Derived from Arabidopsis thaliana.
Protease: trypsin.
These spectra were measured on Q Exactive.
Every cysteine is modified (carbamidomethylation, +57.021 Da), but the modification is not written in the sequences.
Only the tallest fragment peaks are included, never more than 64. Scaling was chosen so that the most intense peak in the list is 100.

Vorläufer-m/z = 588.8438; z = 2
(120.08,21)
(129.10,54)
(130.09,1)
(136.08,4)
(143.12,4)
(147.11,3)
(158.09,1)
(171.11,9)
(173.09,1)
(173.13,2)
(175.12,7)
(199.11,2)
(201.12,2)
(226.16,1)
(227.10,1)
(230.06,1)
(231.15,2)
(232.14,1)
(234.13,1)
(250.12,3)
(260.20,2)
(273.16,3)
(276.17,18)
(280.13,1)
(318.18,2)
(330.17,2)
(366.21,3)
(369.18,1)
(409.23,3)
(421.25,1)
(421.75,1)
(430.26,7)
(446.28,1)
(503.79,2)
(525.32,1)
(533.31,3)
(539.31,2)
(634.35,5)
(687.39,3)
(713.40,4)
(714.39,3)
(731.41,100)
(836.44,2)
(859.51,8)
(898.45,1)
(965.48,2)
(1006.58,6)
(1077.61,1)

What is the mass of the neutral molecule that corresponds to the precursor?
In daltons, 1175.673, from (m/z − 1.00728) × 2.

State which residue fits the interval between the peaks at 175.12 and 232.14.
Gap 57.02: glycine (G), residue mass 57.02.

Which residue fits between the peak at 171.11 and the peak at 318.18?
Measured gap 147.07 versus residue mass 147.07: a match to phenylalanine (F).

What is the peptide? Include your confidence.
VAFKPTSTIGR (secure)

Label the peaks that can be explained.
175.12: y1
232.14: y2
533.31: y5
634.35: y6
859.51: y8
430.26: y8++
1006.58: y9
503.79: y9++
1077.61: y10
539.31: y10++
171.11: b2
318.18: b3
446.28: b4
731.41: b7
366.21: b7++
158.09: y1-NH3
421.25: y8-H2O++
421.75: y8-NH3++
525.32: b5-H2O
713.40: b7-H2O
714.39: b7-NH3
143.12: a2
199.11: internal PT
226.16: internal KP
276.17: internal FK
120.08: imm(F)

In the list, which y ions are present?
y1, y2, y5, y6, y8, y9 and y10.

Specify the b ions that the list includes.
b2, b3, b4 and b7.

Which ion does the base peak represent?
The ion observed at m/z 731.41 is b7. It represents the first 7 residues (VAFKPTS), charge 1+.